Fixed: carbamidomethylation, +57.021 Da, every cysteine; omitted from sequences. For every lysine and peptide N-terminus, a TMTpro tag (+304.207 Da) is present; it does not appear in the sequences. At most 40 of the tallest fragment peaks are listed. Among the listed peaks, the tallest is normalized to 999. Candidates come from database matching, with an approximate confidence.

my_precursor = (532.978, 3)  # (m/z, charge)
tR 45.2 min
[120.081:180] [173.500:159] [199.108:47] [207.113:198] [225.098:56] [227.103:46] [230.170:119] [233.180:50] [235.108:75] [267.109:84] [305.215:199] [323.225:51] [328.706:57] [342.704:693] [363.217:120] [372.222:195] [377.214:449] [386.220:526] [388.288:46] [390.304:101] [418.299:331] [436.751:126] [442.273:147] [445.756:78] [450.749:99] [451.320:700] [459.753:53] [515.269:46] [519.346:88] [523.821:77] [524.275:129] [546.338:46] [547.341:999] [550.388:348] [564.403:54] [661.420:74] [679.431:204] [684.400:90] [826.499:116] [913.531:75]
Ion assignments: {"y1": 451.320, "y2": 550.388, "y3": 679.431, "y4": 826.499, "y5": 913.531, "b1": 418.299, "b2": 547.341, "b3": 684.400, "b3^2+": 342.704, "b4^2+": 386.220, "b5^2+": 459.753, "b6^2+": 524.275, "y3-H2O": 661.420, "b4-H2O^2+": 377.214, "b5-H2O^2+": 450.749, "b6-H2O^2+": 515.269, "a1": 390.304, "a2": 519.346, "int. SF-CO": 207.113, "int. HS": 225.098, "int. SF": 235.108, "int. EH": 267.109, "imm F": 120.081, "cleaved tag": 305.215}
What it could be:
1) IEHSFEVK (prob. 99%)
Modified residues: only the fixed ones
Chemical formula: C61[13C]14H119N13[15N]4O20
Explained intensity: 81%
Cleavages seen: 7 of 7
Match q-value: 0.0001

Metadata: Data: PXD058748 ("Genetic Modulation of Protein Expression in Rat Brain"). Species sampled: Rattus norvegicus. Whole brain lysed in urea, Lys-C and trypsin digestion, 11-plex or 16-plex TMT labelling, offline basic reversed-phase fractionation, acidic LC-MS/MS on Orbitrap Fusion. Recorded for this sample: material: whole brain. Protease used: trypsin. The peptide ions were fragmented by HCD; the mass spectrometer was Orbitrap Fusion.